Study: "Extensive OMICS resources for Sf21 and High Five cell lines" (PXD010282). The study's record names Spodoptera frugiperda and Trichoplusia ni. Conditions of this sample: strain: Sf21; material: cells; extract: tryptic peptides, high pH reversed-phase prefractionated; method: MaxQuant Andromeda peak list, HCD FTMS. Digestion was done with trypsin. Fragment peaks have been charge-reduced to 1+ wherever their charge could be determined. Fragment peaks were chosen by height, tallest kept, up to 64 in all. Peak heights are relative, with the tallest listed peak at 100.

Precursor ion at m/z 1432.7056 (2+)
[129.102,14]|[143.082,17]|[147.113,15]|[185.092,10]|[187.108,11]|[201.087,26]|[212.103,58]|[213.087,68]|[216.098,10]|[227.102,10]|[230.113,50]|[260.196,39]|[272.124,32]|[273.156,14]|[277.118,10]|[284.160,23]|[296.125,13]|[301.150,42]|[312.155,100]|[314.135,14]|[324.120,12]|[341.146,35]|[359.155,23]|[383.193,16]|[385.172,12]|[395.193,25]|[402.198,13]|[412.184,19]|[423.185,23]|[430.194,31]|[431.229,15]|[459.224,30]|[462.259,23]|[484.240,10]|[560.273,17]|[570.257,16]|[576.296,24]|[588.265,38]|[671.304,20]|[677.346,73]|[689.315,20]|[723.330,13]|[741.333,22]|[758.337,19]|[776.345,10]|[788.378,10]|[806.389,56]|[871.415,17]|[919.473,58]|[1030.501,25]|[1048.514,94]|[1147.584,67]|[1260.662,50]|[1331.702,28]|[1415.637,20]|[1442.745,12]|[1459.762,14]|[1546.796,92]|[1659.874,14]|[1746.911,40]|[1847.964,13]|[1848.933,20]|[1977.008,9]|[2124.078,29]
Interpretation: ASAAEPDVFETSISQALVELETNSDLK (prob. 0.99)
Modified residues: none | Chemical formula: C123H198N30O48 | Monoisotopic mass: 2863.3975 Da | Mass error: -0.3 ppm | Bonds covered: 21 of 26 | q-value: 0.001 | Organism: Spodoptera frugiperda | Observed mass: 2863.397 Da | Order not fixed by the main ion series: A1-A3, P6-V8, S24-D25
Matched peaks: 129.102 y1-H2O, 143.082 internal-AA, 147.113 y1, 185.092 internal-PD-CO, 201.087 internal-AE, 212.103 b3-H2O, 213.087 internal-PD, 216.098 internal-SQ, 227.102 internal-EP, 230.113 b3, 260.196 y2, 272.124 internal-AAE, 273.156 a4, 277.118 internal-FE, 301.150 b4, 312.155 internal-PDV, 359.155 internal-SAAE, 402.198 a5, 412.184 b5-H2O, 430.194 b5, 459.224 internal-PDVF, 462.259 y4, 576.296 y5, 588.265 internal-PDVFE, 677.346 y6, 689.315 internal-PDVFET, 723.330 b8-H2O, 741.333 b8, 788.378 y7-H2O, 806.389 y7, 919.473 y8, 1030.501 y9-H2O, 1048.514 y9, 1147.584 y10, 1260.662 y11, 1331.702 y12, 1442.745 y13-NH3, 1459.762 y13, 1546.796 y14, 1659.874 y15, 1746.911 y16, 1847.964 y17, 1977.008 y18, 2124.078 y19